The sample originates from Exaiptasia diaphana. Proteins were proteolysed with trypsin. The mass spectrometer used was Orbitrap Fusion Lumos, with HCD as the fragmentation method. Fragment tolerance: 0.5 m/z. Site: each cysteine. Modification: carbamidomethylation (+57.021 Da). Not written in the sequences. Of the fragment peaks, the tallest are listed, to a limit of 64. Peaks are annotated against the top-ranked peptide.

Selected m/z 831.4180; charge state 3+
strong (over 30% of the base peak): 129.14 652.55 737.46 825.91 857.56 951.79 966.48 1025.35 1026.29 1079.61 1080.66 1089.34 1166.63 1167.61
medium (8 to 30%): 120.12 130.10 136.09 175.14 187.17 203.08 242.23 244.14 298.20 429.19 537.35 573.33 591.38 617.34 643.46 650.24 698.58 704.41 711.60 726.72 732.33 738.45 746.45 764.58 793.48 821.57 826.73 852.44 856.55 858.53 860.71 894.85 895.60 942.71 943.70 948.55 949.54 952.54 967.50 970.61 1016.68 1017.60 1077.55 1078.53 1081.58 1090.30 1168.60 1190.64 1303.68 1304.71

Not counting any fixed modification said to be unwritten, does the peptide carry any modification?
No, none to report.

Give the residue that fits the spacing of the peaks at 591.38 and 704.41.
The peaks are 113.03 apart, matching leucine or isoleucine (L/I) with residue mass 113.08.

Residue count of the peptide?
21 residues.

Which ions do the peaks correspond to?
175.14 → y1
537.35 → y4
737.46 → y6
852.44 → y7
966.48 → y8
1079.61 → y9
1166.63 → y10
1303.68 → y11
652.55 → y11++
894.85 → y15++
951.79 → y16++
1025.35 → y17++
1089.34 → y18++
726.72 → y18+++
203.08 → b2
591.38 → b5
704.41 → b6
948.55 → b8
643.46 → y11-H2O++
942.71 → y16-H2O++
298.20 → b3-H2O
573.33 → b5-H2O
698.58 → b12-H2O++
120.12 → immonium F
738.45 → y6 isotope
967.50 → y8 isotope
1167.61 → y10 isotope
1304.71 → y11 isotope

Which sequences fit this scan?
DSLKFLEDQLHSLNDSLSFQR
Reliability: confident

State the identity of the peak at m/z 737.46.
The m/z 737.46 peak is y6, meaning the last 6 residues (SLSFQR), charge 1+.

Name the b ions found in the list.
b2, b5, b6 and b8.

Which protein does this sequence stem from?
Uncharacterized protein (A0A913XQA7), residues 1190 to 1210.

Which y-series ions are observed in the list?
y1, y4, y6, y7, y8, y9, y10, y11, y15, y16, y17 and y18.